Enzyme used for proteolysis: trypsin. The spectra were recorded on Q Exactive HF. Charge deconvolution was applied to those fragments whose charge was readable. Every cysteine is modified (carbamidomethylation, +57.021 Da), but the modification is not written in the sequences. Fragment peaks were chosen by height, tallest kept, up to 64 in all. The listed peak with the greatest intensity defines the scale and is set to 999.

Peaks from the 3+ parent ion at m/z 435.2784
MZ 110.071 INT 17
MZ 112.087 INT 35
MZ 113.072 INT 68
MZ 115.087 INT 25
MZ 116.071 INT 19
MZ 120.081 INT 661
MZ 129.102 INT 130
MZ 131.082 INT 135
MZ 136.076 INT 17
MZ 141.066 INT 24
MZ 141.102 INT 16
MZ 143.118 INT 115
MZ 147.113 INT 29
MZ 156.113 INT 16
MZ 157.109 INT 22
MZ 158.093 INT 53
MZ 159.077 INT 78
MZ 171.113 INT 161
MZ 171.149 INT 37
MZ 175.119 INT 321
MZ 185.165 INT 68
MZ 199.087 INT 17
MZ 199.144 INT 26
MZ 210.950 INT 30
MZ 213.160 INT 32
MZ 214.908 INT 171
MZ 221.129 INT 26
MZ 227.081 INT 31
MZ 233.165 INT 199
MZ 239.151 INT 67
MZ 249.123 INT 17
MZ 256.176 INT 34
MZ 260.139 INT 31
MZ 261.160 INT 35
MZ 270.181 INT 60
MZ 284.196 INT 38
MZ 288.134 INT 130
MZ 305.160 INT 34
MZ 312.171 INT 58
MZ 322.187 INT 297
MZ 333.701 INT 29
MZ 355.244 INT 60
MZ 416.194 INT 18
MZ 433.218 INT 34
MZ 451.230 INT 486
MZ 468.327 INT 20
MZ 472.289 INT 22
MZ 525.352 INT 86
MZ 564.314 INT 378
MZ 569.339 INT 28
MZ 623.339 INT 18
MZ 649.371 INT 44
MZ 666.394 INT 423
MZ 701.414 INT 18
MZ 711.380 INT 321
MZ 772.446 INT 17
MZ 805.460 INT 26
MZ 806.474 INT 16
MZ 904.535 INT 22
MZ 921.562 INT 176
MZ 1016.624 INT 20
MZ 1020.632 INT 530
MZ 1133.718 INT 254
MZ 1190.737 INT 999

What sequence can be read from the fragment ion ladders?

The neutral mass of the precursor (m/z 435.2784, 3+) is 1302.813 Da.

Starting from water plus a proton (19.018), the y series reads from the C-terminus:
y1 175.119: +156.101 = R
y 472.289: +297.170 = residues left unassigned
y 569.339: +97.050 = P
y 666.394: +97.055 = P
y 921.562: +255.168 = a gap consistent with R + V
y 1020.632: +99.070 = V
y 1133.718: +113.086 = L/I
y 1190.737: +57.019 = G
MH+ - last y ion: 113.08 = L/I

b-ion series, N-terminus onward, starting at 1.007 (a proton):
b2 171.113: +170.106 = a gap consistent with A + V, or G + L/I
b3 284.196: +113.083 = L/I
b 1016.624: +732.428 = residues left unassigned
The whole peptide (MH+ - H2O) lies 269.19 above the last b ion, matching a gap consistent with L/I + R

Joining the ladders at b 1016.624 and y 472.289: 184.09 = a gap consistent with P + S
Joining the ladders at b 1016.624 and y 175.119: 113.08 = L/I

These steps get as far as LGLV[255.168]PP[184.09]LR, leaving the gaps open. Leu and Ile weigh the same, so both are written L.

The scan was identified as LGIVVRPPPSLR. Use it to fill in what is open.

255.168 Da is VR, whose residues add up to 255.170.
184.09 Da is PS, whose residues add up to 184.085.
The peptide's calculated mass is 1302.814 Da.

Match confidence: very strong
Identified fragments: 175.119 -> y1; 472.289 -> y4; 569.339 -> y5; 666.394 -> y6; 333.701 -> y6(2+); 921.562 -> y8; 1020.632 -> y9; 1133.718 -> y10; 1190.737 -> y11; 171.113 -> b2; 284.196 -> b3; 1016.624 -> b10; 157.109 -> y1-18; 158.093 -> y1-17; 649.371 -> y6-17; 904.535 -> y8-17; 143.118 -> a2; 171.149 -> VV-28 internal; 185.165 -> IV-28 internal; 199.144 -> VV internal; 213.160 -> IV internal; 256.176 -> VR internal; 270.181 -> GIV internal; 355.244 -> VVR internal; 468.327 -> IVVR internal; 112.087 -> imm R-17